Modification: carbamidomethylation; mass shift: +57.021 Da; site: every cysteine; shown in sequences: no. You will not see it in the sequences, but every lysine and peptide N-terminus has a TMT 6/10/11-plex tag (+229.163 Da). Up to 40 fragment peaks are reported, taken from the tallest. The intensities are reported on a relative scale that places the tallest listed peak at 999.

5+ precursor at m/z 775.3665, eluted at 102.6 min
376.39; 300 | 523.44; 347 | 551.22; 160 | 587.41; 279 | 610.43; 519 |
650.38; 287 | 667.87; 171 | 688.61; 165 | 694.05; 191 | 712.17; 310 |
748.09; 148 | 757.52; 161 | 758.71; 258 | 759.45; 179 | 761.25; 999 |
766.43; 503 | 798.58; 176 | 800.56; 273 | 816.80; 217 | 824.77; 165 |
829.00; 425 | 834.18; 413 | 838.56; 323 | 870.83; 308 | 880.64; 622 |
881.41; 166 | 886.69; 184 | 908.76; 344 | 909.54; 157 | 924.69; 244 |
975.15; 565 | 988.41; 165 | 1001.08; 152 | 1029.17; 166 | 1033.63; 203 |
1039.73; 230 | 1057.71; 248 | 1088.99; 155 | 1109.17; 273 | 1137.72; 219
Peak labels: 376.39 y(1), 523.44 y(2), 610.43 y(3), 757.52 y(4), 800.56 y(12)(2+), 824.77 y(19)(3+), 829.00 y(13)(2+), 880.64 b(11)(2+), 886.69 y(21)(3+), 988.41 b(6), 1001.08 b(14)(2+) or y(24)(3+), 1029.17 y(17)(2+), 1057.71 y(18)(2+), 1109.17 b(16)(2+), 1137.72 b(17)(2+)
Peptide call: QEEEQDLDGEKGPSSEGPEEEDGEGFSFK
Confidence: 90%
Close rivals: -
Modifications: only the fixed ones; Calculated mass: 3871.8004 Da; Intensity explained: 37%; Backbone bonds with an ion: 11 of 28; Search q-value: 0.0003; Protein: Matrix-remodeling-associated protein 7 (MXRA7, P84157); Location: 114-142; Organism: Homo sapiens; Measured neutral mass: 3871.796 Da

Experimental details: The sample analysed here came from Homo sapiens. Peptides were produced with trypsin as the protease. Instrument and fragmentation method: Orbitrap Fusion Lumos, CID. MS2 resolution: low (0.5 m/z tolerance).